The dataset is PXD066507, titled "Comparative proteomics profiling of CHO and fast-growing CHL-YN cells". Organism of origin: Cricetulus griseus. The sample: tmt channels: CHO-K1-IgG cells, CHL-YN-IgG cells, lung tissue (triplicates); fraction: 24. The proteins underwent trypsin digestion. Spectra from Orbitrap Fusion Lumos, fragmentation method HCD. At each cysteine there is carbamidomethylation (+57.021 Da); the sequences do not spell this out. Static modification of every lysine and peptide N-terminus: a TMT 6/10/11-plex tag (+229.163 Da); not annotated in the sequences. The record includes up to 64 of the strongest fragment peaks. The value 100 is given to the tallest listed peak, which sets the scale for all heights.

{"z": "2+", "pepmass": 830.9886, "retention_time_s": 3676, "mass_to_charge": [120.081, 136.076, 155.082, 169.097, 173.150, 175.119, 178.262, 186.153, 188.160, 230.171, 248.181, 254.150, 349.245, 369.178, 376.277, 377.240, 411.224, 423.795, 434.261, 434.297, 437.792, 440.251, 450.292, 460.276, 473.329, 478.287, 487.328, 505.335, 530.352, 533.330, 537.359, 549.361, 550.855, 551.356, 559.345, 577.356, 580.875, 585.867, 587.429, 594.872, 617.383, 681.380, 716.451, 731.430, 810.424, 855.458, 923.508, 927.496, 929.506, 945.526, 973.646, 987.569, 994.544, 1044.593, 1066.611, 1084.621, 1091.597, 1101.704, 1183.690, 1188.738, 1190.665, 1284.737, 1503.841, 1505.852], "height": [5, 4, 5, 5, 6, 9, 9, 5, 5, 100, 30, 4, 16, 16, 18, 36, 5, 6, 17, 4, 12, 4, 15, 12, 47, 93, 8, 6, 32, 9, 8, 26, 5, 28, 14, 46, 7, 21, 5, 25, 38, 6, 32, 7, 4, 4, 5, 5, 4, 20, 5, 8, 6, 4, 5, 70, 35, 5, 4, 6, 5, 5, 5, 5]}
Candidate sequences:
- FTVPGVDVSGPK, secure, 99%
Modifications: only the fixed ones
Calculated mass: 1659.9602 Da
Mass error: +1.5 ppm
Matched intensity: 67%
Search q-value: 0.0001
Precursor neutral mass: 1659.963 Da
Residues the ladder does not order: V6-D7
Fragment annotation: y1 = 376.277; y2 = 473.329; y3 = 530.352; y4 = 617.383; y5 = 716.451; y8 = 987.569; y9 = 1084.621; y10 = 1183.690; y11 = 1284.737; b1 = 377.240; b2 = 478.287; b3 = 577.356; b5 = 731.430; b7 = 945.526; b8 = 1044.593; y9-H2O = 1066.611; b2-H2O = 460.276; b3-H2O = 559.345; a1 = 349.245; a2 = 450.292; a3 = 549.361; internal-PG = 155.082; internal-VPG = 254.150; internal-PGVD = 369.178; immonium F = 120.081; intact tag = 230.171
Probable second peptide in the scan: KISSVQSIVPALEIANAHR/3 at m/z 831.16, with y1 = 175.119; y6 = 681.380; y7 = 810.424; y8 = 923.508; b5 = 973.646; y9 = 994.544; y10 = 1091.597; b6 = 1101.704; b7 = 1188.738; y11 = 1190.665